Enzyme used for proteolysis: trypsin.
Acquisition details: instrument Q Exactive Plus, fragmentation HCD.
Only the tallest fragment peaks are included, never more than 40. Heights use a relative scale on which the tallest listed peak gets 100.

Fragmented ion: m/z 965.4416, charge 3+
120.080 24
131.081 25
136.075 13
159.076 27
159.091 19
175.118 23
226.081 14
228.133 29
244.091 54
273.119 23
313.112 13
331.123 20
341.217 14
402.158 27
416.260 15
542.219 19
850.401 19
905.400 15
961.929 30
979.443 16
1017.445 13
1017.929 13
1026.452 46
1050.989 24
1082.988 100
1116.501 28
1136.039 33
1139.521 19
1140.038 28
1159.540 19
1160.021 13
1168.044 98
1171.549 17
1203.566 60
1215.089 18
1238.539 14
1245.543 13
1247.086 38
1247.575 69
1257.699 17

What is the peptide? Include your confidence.
* SANESAGILENSFSELEHESM(+15.99)AELQR (99%)

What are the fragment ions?
120.080 is Imm-F; 131.081 is a2; 159.076 is b2; 175.118 is y1; 226.081 is internal NE-H2O; 244.091 is internal NE; 273.119 is b3; 313.112 is internal NES-H2O; 331.123 is internal NES; 402.158 is b4; 416.260 is y3; 542.219 is b6-H2O; 850.401 is y7; 961.929 is y16^2+; 979.443 is y8; 1017.445 is y17-H2O^2+; 1017.929 is y17-NH3^2+; 1026.452 is y17^2+; 1050.989 is y18-CH4SO^2+; 1082.988 is y18^2+; 1116.501 is y9; 1136.039 is y20-CH4SO^2+; 1139.521 is y19^2+; 1159.540 is y20-NH3^2+; 1168.044 is y20^2+; 1203.566 is y21^2+; 1245.543 is y10; 1247.086 is y22^2+

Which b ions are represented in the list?
b2, b3 and b4.